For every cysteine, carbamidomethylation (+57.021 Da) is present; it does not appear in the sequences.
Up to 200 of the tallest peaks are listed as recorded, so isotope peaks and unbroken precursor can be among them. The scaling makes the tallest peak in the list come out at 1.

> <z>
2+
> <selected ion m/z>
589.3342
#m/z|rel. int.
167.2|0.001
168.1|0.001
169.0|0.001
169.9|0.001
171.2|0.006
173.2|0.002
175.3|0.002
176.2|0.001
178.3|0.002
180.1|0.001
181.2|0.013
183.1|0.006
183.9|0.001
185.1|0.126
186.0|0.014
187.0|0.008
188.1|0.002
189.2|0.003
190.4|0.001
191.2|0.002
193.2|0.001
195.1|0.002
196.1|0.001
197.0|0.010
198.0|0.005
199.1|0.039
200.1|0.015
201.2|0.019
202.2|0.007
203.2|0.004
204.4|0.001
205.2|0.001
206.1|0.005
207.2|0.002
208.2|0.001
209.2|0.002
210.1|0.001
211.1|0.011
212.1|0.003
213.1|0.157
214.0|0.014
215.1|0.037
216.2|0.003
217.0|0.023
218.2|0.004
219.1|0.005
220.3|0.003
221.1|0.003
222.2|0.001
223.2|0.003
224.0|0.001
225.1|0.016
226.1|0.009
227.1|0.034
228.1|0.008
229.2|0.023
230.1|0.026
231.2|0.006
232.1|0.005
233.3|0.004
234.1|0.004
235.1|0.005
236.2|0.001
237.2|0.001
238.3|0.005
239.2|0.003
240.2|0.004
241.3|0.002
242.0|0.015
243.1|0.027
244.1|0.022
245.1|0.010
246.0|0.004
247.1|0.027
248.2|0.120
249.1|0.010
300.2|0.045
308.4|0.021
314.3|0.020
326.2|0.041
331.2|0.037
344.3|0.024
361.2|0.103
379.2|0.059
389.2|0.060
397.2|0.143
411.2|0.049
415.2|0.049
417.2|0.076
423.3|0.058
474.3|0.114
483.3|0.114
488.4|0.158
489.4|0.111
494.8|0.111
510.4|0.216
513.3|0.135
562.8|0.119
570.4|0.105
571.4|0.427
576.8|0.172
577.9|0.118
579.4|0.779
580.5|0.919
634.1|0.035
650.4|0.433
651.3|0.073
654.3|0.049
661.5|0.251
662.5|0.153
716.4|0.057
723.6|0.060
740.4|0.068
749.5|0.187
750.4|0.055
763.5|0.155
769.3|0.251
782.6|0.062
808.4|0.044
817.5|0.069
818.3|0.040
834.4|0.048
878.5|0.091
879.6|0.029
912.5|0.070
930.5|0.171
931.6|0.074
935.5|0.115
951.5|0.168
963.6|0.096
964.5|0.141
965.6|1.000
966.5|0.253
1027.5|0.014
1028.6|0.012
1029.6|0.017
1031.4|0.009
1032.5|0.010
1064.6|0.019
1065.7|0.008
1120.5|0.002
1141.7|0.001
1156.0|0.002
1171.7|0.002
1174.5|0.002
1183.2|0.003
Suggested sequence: LVSESSDVLPK[Label:2H(4)]
Certainty: 99%
Alternative assignments: nothing close
Modified residues: a SILAC label on K11; Chemical formula: C51H84[2H]4N12O19; Precursor error: -0.1 ppm; Matched intensity: 39%; Bonds covered: 5 of 10; Protein match: Keratin, type II cytoskeletal 8 (KRT8, P05787); Position in protein: 473-483; Organism: Homo sapiens; Observed mass: 1176.654 Da; Order not fixed by the main ion series: L1-V2, S5-V8, P10-K11
Ion assignments: 965.6 = y9, 580.5 = prec-H2O++, 966.5 = y9 isotope, 749.5 = y7, 930.5 = b9, 213.1 = b2, 185.1 = a2, 248.2 = y2, 474.3 = y9-H2O++, 483.3 = y9++, 361.2 = y3, 878.5 = y8, 931.6 = b9 isotope, 912.5 = b9-H2O, 817.5 = b8, 750.4 = y7 isotope, 411.2 = b4-H2O, 300.2 = b3, 818.3 = b8 isotope, 879.6 = y8 isotope, 230.1 = y2-H2O, 344.3 = y3-NH3

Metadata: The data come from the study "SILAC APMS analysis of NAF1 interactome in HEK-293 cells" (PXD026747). Sample from Homo sapiens. The sample: strain: Flp-In T-REx 293; material: cells; time: 3 h induction. The peptides result from digestion with trypsin. The experiment used LTQ Orbitrap Elite as its mass spectrometer. Fragment masses are of low resolution, good to about 0.5 m/z.